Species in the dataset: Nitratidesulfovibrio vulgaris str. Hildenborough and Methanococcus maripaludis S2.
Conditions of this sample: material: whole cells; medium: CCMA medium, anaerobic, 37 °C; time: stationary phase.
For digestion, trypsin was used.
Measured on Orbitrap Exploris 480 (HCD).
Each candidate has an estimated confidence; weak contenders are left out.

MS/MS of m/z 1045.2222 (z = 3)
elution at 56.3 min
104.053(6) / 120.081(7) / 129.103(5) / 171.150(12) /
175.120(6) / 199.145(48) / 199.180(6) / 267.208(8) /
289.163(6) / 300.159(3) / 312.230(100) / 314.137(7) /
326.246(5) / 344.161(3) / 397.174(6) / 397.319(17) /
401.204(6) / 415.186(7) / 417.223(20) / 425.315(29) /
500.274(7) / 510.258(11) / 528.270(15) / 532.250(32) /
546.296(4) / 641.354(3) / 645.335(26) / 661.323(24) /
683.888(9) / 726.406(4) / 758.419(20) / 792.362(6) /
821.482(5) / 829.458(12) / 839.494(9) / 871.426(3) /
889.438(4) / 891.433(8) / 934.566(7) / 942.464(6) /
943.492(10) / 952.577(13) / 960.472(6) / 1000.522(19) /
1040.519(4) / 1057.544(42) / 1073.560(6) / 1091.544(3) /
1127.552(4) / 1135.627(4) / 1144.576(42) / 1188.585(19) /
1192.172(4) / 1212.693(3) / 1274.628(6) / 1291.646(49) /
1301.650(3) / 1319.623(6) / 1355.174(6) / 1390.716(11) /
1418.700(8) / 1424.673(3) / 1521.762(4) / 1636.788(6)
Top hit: VVLIPDTTLPYTALDMVFSGGNALLDQNR
Est. probability: 0.99
Modifications: none
Matched intensity: 82%
Backbone bonds with an ion: 21 of 28
From protein: Peptidase, M16 family (DVU_1430, Q72C54)
Location: 479-507
Protein's organism: Nitratidesulfovibrio vulgaris
Neutral mass: 3132.645 Da
Residues the ladder does not order: P5-T8, P10-Y11, T12-L14
Peak identities: y1 = 175.120 | y2 = 289.163 | y3 = 417.223 | y4 = 532.250 | y5 = 645.335 | y6 = 758.419 | y7 = 829.458 | y8 = 943.492 | y9 = 1000.522 | y10 = 1057.544 | y11 = 1144.576 | y12 = 1291.646 | y13 = 1390.716 | y14 = 1521.762 | y15 = 1636.788 | y20++ = 1091.544 | y25++ = 1355.174 | b2 = 199.145 | b3 = 312.230 | b4 = 425.315 | b8 = 839.494 | b9 = 952.577 | b11 = 1212.693 | y10-NH3 = 1040.519 | y11-NH3 = 1127.552 | y12-NH3 = 1274.628 | b8-H2O = 821.482 | b9-H2O = 934.566 | a2 = 171.150 | a4 = 397.319 | int(ALD) = 300.159 | int(PDT) = 314.137 | int(VLI) = 326.246 | int(TALD) = 401.204 | int(PDTT) = 415.186 | int(PDTTL) = 528.270 | int(PYTAL) = 546.296 | int(PYTALD) = 661.323 | imm(M) = 104.053 | imm(F) = 120.081